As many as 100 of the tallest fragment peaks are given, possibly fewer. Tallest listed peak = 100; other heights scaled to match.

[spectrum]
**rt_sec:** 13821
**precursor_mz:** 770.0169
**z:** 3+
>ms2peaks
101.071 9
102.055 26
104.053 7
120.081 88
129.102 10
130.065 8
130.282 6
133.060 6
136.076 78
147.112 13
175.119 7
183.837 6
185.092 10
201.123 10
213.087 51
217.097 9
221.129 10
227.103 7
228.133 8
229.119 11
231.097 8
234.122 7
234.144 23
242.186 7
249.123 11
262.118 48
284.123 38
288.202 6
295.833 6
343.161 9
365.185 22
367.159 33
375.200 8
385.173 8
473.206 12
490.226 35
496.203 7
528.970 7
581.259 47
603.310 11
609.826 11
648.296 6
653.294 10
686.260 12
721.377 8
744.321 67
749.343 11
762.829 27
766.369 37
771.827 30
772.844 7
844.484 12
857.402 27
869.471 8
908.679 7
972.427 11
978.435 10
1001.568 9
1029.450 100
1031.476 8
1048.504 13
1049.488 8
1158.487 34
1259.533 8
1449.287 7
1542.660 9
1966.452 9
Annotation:
* 147.112 = y1
* 234.144 = y2
* 365.185 = y3
* 581.259 = y5
* 744.321 = y6
* 857.402 = y7
* 972.427 = y8
* 1029.450 = y9
* 1158.487 = y10
* 1259.533 = y11
* 1542.660 = y14
* 771.827 = y14^2
* 262.118 = b2
* 375.200 = b3
* 490.226 = b4
* 603.310 = b5
* 766.369 = b6
* 978.435 = b8
* 1049.488 = b9
* 129.102 = y1-H2O
* 762.829 = y14-H2O^2
* 473.206 = b4-NH3
* 749.343 = b6-NH3
* 1031.476 = b9-H2O
* 234.122 = a2
* 185.092 = internal PD-CO
* 201.123 = internal LD-CO
* 213.087 = internal PD
* 228.133 = internal NL
* 229.119 = internal LD
* 231.097 = internal TE
* 284.123 = internal PDA
* 343.161 = internal NLD
* 102.055 = E immonium
* 104.053 = M immonium
* 120.081 = F immonium
* 136.076 = Y immonium
Peptide call: FNLDLYPDATEGDLYTDMSK
Conf.: 99%
Modifications: none
Molecular formula: C102H150N22O37S
Monoisotopic mass: 2307.0253 Da
Protein: Intermembrane lipid transfer protein VPS13C (VPS13C, Q709C8)
Precursor neutral mass: 2307.029 Da

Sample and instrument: Sample organism: Homo sapiens. Sample details: fraction: 06. Protein cleavage by trypsin. How were the ions fragmented? By HCD.